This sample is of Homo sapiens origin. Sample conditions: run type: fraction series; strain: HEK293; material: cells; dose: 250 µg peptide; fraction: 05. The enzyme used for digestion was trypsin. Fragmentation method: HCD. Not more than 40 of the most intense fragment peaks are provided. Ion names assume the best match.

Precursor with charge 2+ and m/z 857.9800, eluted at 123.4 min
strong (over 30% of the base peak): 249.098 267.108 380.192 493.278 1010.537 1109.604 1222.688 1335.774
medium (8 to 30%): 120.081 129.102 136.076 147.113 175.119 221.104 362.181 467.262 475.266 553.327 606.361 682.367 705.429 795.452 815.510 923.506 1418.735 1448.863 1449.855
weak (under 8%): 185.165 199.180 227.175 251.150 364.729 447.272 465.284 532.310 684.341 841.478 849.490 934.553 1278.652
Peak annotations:
y_1+ +R	175.12
y_4+ +QLH	553.33
y_5+ +E	682.37
y_6+ +L	795.45
y_7+ +Q	923.51
y_8+ +S	1010.54
y_9+ +V	1109.60
y_10+ +L	1222.69
y_11+ +I	1335.77
y_12+ +L	1448.86
b_2+ +EH	267.11
b_3+ +L	380.19
b_4+ +I	493.28
b_5+ +L	606.36
b_6+ +V	705.43
b_2-H2O+	249.10
b_3-H2O+	362.18
b_4-H2O+	475.27
a_4+	465.28
int LI-CO	199.18
int LI	227.18
int HL	251.15
y_12+ isotope	1449.86
Putative IDs:
- EHLILVSQLEQLHR (confidence 0.99)
Calculated monoisotopic mass: 1713.9526 Da; Precursor error: -4.2 ppm; Source protein: Gamma-tubulin complex component 2 (TUBGCP2, Q9BSJ2); Location: 302-315